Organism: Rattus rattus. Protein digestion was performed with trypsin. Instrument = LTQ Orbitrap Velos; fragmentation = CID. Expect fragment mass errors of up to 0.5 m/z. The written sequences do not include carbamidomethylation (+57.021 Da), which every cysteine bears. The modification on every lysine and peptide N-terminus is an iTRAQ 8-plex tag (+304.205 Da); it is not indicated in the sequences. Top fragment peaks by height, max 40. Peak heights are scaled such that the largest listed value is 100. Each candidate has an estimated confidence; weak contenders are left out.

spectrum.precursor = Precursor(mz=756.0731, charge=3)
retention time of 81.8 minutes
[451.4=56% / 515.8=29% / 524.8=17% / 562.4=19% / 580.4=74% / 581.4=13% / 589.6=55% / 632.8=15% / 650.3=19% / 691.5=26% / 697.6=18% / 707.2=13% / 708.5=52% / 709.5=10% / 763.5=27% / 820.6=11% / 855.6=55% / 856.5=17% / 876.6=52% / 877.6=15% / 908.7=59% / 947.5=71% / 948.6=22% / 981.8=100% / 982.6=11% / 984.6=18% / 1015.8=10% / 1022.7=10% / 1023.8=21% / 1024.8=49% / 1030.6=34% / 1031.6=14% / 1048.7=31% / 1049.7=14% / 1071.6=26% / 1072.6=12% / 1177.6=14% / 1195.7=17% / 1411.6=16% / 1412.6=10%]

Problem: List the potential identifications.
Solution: TEDLLATFSEFQEK
Certainty: 0.99

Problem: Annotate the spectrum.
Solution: y1 = 451.4, b7-H2O^2 = 515.8, b7^2 = 524.8, y2-H2O = 562.4, y2 = 580.4, y2 M+1 = 581.4, b8-H2O^2 = 589.6, b9-H2O^2 = 632.8, b3 = 650.3, y3-NH3 = 691.5, b10-H2O^2 = 697.6, y3 = 708.5, y3 M+1 = 709.5, b4 = 763.5, y4 = 855.6, y4 M+1 = 856.5, b5 = 876.6, b5 M+1 = 877.6, b13^2 = 908.7, b6 = 947.5, b6 M+1 = 948.6, y5 = 984.6, b7-H2O = 1030.6, b7-H2O M+1 = 1031.6, b7 = 1048.7, b7 M+1 = 1049.7, y6 = 1071.6, y6 M+1 = 1072.6, b8 = 1195.7, b10 = 1411.6, b10 M+1 = 1412.6

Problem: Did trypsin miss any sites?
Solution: The peptide contains none.

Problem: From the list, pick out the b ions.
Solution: b3, b4, b5, b6, b7, b8, b10 and b13.

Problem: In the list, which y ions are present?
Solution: y1, y2, y3, y4, y5 and y6.

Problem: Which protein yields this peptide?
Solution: R3H domain and coiled-coil containing 1 (R3hcc1, F1LZB0, Rattus norvegicus), residues 483 to 496 (other genes whose proteins hold it: 1).